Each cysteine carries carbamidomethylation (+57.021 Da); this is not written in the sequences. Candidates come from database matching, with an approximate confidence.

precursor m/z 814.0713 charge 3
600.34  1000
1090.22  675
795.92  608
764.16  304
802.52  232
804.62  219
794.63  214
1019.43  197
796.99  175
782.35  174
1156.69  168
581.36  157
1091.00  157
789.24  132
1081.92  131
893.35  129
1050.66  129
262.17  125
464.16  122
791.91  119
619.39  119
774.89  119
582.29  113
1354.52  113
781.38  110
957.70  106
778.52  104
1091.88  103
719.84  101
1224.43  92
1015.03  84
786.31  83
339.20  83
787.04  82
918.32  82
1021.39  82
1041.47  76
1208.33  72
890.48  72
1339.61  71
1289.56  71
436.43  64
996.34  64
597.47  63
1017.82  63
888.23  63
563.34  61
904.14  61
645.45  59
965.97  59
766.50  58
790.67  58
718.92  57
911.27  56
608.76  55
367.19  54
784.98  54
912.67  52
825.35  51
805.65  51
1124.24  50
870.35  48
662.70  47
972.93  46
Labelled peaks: 262.17 -> y2 +SR; 781.38 -> y7; 918.32 -> y8 +H; 1019.43 -> y9 +T; 1289.56 -> y12 +NGV; 645.45 -> y12^2; 893.35 -> y17^2; 957.70 -> y18^2 +Q; 1156.69 -> y22^2; 825.35 -> b8; 904.14 -> b17^2; 1090.22 -> b21^2
Ranked matches:
1. KNVANQGLPTQNGVTHFEAGDSR [0.90]
Modifications: none; Matched intensity: 22%; From protein: Photosystem I reaction center subunit V, chloroplastic (KP509_06G070700, A0A8T2UH90); Measured neutral mass: 2439.192 Da

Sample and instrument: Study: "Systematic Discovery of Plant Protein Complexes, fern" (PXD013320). The sample analysed here came from Ceratopteris richardii. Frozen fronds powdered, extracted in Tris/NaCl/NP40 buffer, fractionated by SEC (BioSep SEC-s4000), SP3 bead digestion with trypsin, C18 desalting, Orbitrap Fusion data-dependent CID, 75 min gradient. Recorded for this sample: run type: fraction series; material: frond extract; extract: native extract, size exclusion chromatography. The proteins were cleaved with trypsin. The instrument used was Orbitrap Fusion. Fragment m/z values are accurate only to about 0.5.